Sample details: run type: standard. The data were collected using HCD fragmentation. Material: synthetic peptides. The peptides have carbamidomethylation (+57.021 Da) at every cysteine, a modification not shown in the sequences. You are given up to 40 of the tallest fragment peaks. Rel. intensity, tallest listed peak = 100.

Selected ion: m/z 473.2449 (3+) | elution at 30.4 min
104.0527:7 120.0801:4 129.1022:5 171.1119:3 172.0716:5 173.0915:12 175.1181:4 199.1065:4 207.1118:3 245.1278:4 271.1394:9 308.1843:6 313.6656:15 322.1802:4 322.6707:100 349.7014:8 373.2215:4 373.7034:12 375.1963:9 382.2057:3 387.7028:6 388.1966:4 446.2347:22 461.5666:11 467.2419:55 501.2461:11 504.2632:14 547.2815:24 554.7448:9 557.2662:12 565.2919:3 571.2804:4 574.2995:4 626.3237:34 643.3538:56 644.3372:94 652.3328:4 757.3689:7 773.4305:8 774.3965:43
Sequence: NGVKPFMPTAAER - 99%
Calculated mass: 1416.7184 Da | Explained intensity: 87% | Neutral mass: 1416.713 Da | Order taken from the database: N1-G2, K4-F6, A11-E12
Peak annotations: 322.6707 [y6^2] | 644.3372 [y6] | 643.3538 [b6] | 467.2419 [precursor-H2O^3] | 774.3965 [b7] | 626.3237 [b6-NH3] | 547.2815 [y5] | 446.2347 [y4] | 313.6656 [b6-NH3^2] | 504.2632 [int(KPFM)] | 173.0915 [int(TA)] | 501.2461 [y9-H2O^2] | 375.1963 [y3] | 271.1394 [b3] | 104.0527 [immonium M] | 757.3689 [b7-NH3] | 387.7028 [b7^2] | 172.0716 [b2] | 574.2995 [y10^2] | 388.1966 [y7^2] | 245.1278 [int(PF)] | 120.0801 [immonium F] | 175.1181 [y1] | 199.1065 [int(PT)] | 373.2215 [int(KPF)] | 322.1802 [b6^2] | 565.2919 [y10-H2O^2] | 382.2057 [b4-NH3] | 171.1119 [int(PT-CO)]